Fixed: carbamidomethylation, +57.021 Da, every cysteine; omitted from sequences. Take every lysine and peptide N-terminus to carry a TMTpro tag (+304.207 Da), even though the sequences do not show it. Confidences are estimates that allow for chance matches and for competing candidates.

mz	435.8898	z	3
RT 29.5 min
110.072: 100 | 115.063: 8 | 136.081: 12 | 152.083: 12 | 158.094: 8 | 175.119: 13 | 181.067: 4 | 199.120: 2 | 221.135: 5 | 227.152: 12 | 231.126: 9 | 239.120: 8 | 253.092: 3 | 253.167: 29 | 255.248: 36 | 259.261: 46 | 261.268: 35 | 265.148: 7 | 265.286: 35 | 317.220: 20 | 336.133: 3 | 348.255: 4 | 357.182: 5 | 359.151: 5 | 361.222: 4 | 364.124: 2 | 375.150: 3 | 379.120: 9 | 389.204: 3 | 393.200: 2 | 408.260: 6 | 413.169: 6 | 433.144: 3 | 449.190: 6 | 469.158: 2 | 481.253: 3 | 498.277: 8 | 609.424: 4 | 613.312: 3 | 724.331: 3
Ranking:
  MEQDHSVR, probability 99%
PTMs: only the fixed ones
Molecular formula: C47[13C]7H89N15[15N]2O18S
Theoretical neutral mass: 1304.6468 Da
Mass error: +0.6 ppm
Cleavages seen: 4 of 7
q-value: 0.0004
Order not fixed by the main ion series: M1-Q3, S6-V7
Fragment matches:
* 175.119 = y1
* 361.222 = y3
* 498.277 = y4
* 613.312 = y5
* 158.094 = y1-17
* 481.253 = y4-17
* 724.331 = y6-17
* 408.260 = a1
* 110.072 = H immonium

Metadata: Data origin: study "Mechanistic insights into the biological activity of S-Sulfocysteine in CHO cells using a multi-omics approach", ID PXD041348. The sample was obtained from Cricetulus griseus. Experimental condition: run type: fraction series; strain: CHO-K1 GS; material: cells; extract: tryptic peptides, high pH reversed-phase fraction; fraction: fraction 1. The proteins were cleaved with trypsin. Mass spectrometer: timsTOF Pro.